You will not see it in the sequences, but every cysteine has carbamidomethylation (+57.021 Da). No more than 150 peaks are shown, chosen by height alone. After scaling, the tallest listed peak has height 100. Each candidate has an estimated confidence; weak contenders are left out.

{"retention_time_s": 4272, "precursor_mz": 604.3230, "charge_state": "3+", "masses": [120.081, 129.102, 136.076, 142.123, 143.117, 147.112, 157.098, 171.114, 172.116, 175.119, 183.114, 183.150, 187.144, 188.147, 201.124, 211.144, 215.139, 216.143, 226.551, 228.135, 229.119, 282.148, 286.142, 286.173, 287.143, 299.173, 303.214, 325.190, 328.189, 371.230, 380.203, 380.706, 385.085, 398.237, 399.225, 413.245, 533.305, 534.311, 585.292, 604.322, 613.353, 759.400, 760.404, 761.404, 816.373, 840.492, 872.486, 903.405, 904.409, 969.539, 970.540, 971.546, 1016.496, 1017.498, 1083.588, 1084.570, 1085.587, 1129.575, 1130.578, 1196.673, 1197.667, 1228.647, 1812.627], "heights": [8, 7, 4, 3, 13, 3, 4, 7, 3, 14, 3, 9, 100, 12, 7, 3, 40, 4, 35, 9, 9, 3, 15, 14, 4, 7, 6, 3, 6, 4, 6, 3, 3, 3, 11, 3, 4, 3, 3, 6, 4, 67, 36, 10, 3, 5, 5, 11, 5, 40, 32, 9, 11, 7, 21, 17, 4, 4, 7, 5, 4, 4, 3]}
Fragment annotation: 175.119 [y1 +R] | 816.373 [y6] | 903.405 [y7 +S] | 1016.496 [y8 +L] | 1129.575 [y9 +I] | 1228.647 [y10 +V] | 157.098 [b2 +VG] | 129.102 [a2] | 604.322 [prec+++] | 120.081 [immonium F] | 904.409 [y7 13C] | 1017.498 [y8 13C]
Proposed peptide: VGQGLQVILSNFNHER
Assignment confidence: high
Modifications: none
Molecular formula: C79H127N25O24
Theoretical neutral mass: 1809.9486 Da
Matched intensity: 12%
Bond coverage: 7 of 15
Order not shown by the fragments: V1-G2, Q3-Q6, N11-E15
Further peaks fit a co-eluting peptide: TLAVDLLNPLPETEKR (3+), giving 215.139 [b2] | 303.214 [y2] | 533.305 [y4] | 613.353 [b6] | 759.400 [y6] | 872.486 [y7] | 969.539 [y8] | 1083.588 [y9] | 1196.673 [y10]

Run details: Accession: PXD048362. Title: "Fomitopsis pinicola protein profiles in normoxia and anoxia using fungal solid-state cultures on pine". Origin (species): Fomitopsis pinicola. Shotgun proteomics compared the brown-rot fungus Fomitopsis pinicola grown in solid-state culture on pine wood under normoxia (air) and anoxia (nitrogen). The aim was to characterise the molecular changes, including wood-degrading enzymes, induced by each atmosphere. The protein sample was treated with trypsin for digestion. These spectra were measured on Orbitrap Exploris 480.